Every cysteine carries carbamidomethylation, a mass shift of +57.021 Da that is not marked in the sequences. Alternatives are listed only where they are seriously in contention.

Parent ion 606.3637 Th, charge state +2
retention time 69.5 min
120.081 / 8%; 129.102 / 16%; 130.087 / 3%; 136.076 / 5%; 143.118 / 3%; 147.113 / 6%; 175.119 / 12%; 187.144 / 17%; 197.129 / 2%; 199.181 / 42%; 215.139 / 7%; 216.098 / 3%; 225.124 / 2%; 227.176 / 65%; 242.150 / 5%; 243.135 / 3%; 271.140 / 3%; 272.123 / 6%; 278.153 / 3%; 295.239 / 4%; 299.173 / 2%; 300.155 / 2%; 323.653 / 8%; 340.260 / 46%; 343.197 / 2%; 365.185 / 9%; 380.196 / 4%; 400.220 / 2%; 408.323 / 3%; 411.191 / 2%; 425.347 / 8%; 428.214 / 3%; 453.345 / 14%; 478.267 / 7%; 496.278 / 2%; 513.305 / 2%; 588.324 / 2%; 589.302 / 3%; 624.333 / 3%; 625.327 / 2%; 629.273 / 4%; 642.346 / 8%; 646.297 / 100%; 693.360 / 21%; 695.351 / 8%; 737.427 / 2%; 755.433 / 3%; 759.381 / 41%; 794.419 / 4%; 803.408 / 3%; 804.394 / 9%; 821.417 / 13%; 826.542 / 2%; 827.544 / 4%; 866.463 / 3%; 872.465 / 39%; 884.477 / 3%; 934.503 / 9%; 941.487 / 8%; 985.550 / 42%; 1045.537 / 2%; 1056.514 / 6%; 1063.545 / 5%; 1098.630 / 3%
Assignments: 175.119 = y1 +R | 646.297 = y5 | 323.653 = y5^2 | 759.381 = y6 +L | 380.196 = y6^2 | 872.465 = y7 +L | 985.550 = y8 +L | 1098.630 = y9 +L | 227.176 = b2 +LL | 340.260 = b3 +L | 453.345 = b4 +L | 629.273 = y5-NH3 | 199.181 = a2 | 425.347 = a4
ID: LLLLLPCVDR
Confidence: confident, 99%
Runners-up: nothing close
Bonds covered: 6 of 9
Neutral mass: 1210.713 Da
Order not shown by the fragments: P6-D9

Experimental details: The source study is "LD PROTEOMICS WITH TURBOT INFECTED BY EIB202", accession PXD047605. Organism: Scophthalmus maximus. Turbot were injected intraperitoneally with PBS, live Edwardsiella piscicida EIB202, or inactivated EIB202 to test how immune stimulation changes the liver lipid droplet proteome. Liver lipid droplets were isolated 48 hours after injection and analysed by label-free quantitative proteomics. Recorded for this sample: material: liver lipid droplets; time: 48 hours post-injection; treatment: PBS injection (control). The proteins underwent trypsin digestion. MS2 spectra: HCD, acquired on Q Exactive HF.